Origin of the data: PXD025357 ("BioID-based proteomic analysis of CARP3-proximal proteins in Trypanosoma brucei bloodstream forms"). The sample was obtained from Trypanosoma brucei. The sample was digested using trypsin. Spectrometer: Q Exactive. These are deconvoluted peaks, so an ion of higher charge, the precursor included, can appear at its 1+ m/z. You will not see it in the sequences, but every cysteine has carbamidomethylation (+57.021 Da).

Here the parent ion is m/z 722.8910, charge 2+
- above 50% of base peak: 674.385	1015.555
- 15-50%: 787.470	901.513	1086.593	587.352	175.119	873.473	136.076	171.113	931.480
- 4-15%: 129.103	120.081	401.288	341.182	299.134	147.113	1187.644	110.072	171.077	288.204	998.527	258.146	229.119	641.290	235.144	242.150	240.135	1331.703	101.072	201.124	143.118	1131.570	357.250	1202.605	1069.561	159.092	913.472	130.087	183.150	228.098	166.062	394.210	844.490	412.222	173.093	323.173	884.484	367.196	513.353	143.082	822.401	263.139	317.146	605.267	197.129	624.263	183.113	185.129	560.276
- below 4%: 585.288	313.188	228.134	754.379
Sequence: LGSTANNLSGELLR (prob. 99%)
Theoretical neutral mass: 1443.7682 Da | Cleavages seen: 12 of 13 | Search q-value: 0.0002 | Precursor neutral mass: 1443.767 Da
Peak labels:
  674.385 y6
  1015.555 y9
  787.470 y7
  901.513 y8
  1086.593 y10
  587.352 y5
  175.119 y1
  171.113 b2
  401.288 y3
  341.182 b4-H2O
  1187.644 y11
  288.204 y2
  998.527 y9-NH3
  258.146 b3
  641.290 b7-NH3
  240.135 b3-H2O
  1331.703 y13
  201.124 int. LS
  143.118 a2
  1069.561 y10-NH3
  412.222 b5-H2O
  173.093 int. TA
  884.484 y8-NH3
  317.146 int. GSTA
  183.113 int. LS-H2O
  228.134 int. NL
  754.379 b8-NH3